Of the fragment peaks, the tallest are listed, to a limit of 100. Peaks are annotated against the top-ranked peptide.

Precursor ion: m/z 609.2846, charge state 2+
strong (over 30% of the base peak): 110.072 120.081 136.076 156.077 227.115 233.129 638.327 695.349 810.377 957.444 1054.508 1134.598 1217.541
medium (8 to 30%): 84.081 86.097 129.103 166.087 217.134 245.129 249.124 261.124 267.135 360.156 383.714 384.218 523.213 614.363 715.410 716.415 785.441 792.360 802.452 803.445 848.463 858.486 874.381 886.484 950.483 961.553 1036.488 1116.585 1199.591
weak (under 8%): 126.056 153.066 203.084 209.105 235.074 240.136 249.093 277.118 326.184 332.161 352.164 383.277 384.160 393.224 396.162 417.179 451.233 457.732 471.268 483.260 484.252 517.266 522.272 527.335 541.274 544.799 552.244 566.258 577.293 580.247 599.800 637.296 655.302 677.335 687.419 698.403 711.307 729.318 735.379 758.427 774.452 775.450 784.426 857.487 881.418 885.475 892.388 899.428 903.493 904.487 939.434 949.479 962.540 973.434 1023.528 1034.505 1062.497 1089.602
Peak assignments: 110.072 Imm-H, 120.081 Imm-F, 136.076 Imm-Y, 156.077 y1, 209.105 y2-H2O, 217.134 internal-PF-CO, 227.115 y2, 233.129 a2, 245.129 internal-PF, 261.124 b2, 326.184 y3, 360.156 internal-PFD, 417.179 internal-PFDG, 483.260 internal-PGGTVA, 484.252 y5, 541.274 y6, 552.244 a5, 580.247 b5, 638.327 y7, 677.335 y8-H2O, 695.349 y8, 792.360 y9-H2O, 810.377 y9, 874.381 b9-H2O, 892.388 b9, 939.434 y10-H2O, 957.444 y10, 973.434 b10-H2O, 1036.488 y11-H2O, 1054.508 y11, 1062.497 b11
ID: YPFDGPGGTVAH [99%]
Modified residues: none
Molecular formula: C56H76N14O17
Calculated monoisotopic mass: 1216.5513 Da
Error: +2.8 ppm
Matched intensity: 55%
Cleavages seen: 10 of 11
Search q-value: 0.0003
Source protein: Matrix metalloproteinase-17 (MMP17, Q9ULZ9)
Location: 198-209
Likely interfering peptide: RLLSGSTSM[+15.9949]TF, 2+, precursor 608.31. Ions: 166.087 y1, 267.135 y2, 383.277 b3, 527.335 b5, 614.363 b6, 715.410 b7, 949.479 b9

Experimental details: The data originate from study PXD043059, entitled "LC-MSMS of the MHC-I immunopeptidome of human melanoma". Sample origin: Homo sapiens. Sample conditions: extract: MHC class I immunoprecipitated peptides. No digest: the peptides were measured without adding a protease. The experiment used orbitrap as its mass spectrometer.